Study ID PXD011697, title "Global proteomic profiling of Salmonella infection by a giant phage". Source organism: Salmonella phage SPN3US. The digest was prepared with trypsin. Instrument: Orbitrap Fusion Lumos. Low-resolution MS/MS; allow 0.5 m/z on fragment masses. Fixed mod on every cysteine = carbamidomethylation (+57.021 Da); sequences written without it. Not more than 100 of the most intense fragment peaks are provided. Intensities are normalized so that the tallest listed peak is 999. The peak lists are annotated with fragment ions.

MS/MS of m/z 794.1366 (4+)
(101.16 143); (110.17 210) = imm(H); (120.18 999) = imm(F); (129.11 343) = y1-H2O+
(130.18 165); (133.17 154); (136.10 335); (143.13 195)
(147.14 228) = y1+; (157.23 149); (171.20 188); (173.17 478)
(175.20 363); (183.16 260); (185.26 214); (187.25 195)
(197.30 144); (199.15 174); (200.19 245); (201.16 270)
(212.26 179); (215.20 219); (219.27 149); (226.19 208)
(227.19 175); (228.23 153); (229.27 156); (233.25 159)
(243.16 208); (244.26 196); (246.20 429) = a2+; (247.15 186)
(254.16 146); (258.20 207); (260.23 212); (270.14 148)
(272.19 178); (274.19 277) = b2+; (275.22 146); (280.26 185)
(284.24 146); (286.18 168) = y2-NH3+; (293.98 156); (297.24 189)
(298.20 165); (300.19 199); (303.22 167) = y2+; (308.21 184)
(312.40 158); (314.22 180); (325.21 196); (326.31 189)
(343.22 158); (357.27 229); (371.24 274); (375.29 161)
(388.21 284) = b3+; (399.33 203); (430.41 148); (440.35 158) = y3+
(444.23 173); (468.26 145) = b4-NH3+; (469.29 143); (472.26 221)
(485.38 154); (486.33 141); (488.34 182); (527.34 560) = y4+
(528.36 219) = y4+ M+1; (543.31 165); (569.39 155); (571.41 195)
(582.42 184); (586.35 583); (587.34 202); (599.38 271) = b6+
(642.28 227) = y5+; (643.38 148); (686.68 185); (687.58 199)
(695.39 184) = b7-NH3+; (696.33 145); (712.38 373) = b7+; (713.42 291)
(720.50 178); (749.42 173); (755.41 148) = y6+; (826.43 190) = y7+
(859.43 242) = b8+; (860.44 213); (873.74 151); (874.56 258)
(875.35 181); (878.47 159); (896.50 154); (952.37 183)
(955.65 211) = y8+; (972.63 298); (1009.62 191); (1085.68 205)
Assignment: CLNPGGIFVAQNGVCFLQQDEALDSHRK [0.50]; CLNPGGIFVAQNGVCFLQQDEAIDSHRK [0.50]